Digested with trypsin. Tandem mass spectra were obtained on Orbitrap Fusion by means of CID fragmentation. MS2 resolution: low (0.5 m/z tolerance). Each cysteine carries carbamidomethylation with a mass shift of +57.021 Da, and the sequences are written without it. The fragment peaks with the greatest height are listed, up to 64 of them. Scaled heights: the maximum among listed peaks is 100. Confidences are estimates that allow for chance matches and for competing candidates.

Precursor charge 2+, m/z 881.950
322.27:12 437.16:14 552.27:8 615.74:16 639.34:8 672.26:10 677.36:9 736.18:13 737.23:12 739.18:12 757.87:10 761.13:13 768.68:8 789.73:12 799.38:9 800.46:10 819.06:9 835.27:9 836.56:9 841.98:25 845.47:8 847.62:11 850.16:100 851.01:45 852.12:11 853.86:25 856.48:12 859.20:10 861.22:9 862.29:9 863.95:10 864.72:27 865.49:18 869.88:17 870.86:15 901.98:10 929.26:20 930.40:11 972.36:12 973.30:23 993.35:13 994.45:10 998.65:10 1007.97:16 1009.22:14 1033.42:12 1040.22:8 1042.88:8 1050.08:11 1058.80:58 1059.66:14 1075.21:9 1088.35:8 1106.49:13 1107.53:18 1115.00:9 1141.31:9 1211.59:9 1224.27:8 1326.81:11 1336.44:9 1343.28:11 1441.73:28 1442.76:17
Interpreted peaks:
- y2 +M(ox)R, 322.27
- y3 +D, 437.16
- y4 +D, 552.27
- y6 +AI, 736.18
- y8 +EK, 993.35
- y9 +I, 1106.49
- b13, 1211.59
- b14 +D, 1326.81
- b15 +D, 1441.73
- y9-18, 1088.35
- b8-18, 639.34
- b15 iso1, 1442.76
Peptide call: ALTAAGGDIEKAIDDM(ox)R [0.99]
Modifications: oxidation on M16
Molecular formula: C72H123N21O28S
Calculated mass: 1761.8567 Da
Share of listed intensity explained: 16%
Backbone bonds with an ion: 6 of 16
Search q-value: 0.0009